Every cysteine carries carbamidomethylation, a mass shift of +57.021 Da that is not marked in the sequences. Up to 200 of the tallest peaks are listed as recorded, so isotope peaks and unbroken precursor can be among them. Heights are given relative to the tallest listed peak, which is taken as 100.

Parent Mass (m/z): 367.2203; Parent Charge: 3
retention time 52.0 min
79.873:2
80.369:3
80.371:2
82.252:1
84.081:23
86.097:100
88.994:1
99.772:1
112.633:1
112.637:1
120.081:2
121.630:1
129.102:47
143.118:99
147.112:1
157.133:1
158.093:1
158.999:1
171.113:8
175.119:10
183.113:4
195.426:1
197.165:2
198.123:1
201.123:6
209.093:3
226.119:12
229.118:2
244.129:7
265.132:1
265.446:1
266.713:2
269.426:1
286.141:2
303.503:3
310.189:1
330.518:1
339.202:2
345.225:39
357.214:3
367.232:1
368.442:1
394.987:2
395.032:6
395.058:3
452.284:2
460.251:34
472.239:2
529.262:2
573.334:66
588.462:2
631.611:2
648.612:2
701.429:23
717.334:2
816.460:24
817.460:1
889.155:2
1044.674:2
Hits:
* GILDKLDGIR [almost certain]
Precursor error: -0.6 ppm; Matched intensity: 78%; Neutral mass: 1098.639 Da; Stretches of unproven order: G1-I2, G8-I9
Assigned peaks:
84.081  K-NH3 immonium
86.097  L/I immonium
143.118  a2
158.093  y1-NH3
171.113  b2
175.119  y1
201.123  internal-LD-CO
229.118  internal-LD
244.129  internal-DK
286.141  internal-LDG
345.225  y3
357.214  internal-LDK
460.251  y4
472.239  internal-DKLD
573.334  y5
701.429  y6
816.460  y7
817.460  y7 isotope

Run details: The sample was sourced from Schistosoma mansoni. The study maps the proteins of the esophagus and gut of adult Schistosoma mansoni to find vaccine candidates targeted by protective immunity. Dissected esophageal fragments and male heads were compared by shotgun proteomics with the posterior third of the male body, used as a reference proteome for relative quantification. Sample conditions: material: esophageal fragment; time: adult, 45 days after mouse infection. Proteins were proteolysed with trypsin.